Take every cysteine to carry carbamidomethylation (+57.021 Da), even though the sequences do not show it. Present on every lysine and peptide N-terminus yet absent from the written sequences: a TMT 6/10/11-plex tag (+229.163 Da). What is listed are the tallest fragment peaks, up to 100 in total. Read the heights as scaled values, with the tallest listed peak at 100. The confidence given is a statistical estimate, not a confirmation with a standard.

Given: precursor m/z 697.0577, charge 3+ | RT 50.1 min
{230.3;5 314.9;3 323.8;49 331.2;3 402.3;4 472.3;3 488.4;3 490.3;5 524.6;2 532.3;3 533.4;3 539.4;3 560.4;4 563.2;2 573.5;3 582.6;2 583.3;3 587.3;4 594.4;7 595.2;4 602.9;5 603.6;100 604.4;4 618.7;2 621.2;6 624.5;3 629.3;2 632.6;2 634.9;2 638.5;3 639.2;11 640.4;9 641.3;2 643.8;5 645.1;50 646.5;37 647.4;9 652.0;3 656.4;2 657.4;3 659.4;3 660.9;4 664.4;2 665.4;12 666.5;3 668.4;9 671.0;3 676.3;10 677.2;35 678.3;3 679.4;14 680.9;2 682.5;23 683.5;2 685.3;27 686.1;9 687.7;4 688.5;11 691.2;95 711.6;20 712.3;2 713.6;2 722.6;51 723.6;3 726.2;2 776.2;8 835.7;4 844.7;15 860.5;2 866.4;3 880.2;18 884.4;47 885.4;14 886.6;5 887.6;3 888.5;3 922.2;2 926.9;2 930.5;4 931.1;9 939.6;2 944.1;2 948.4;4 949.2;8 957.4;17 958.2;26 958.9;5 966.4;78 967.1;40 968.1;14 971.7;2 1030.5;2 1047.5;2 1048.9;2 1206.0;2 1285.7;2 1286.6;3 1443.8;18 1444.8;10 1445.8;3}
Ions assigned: 646.5 (y(4)), 323.8 (y(4)++), 603.6 (y(7)++), 660.9 (y(8)++), 711.6 (y(9)++), 776.2 (y(10)++), 844.7 (y(11)++), 880.2 (y(12)++), 331.2 (b(1)), 402.3 (b(2)), 539.4 (b(3)), 668.4 (b(4)), 884.4 (b(6)), 665.4 (b(8)++), 1443.8 (b(9)), 722.6 (b(9)++), 958.2 (b(12)++), 639.2 (b(12)+++), 866.4 (b(6)-H2O), 949.2 (b(12)-H2O++), 691.2 (prec-H2O+++), 647.4 (y(4) M+1), 885.4 (b(6) M+1), 1444.8 (b(9) M+1)
Hits: {"TAHETDKSDGGKR": 0.99}
Modified residues: only the fixed ones
Calculated mass: 2088.1532 Da
Intensity explained: 52%
Cleavages seen: 9 of 12
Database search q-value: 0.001
Observed mass: 2088.151 Da
Order not shown by the fragments: K7-S8, G10-K12

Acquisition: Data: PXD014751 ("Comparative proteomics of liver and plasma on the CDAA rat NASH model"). Origin (species): Rattus norvegicus. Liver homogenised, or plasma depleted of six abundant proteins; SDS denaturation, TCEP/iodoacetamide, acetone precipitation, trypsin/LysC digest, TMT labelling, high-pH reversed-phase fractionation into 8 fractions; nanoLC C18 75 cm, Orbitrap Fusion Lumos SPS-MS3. Conditions of this sample: strain: Han Wistar (RjHan:WI); time: 12 weeks on diet; diet: CDAA and CSAA animals mixed in one TMT plex. Protein cleavage by trypsin. Note that the data were acquired on Orbitrap Fusion Lumos with CID fragmentation. Fragment masses are of low resolution, good to about 0.5 m/z.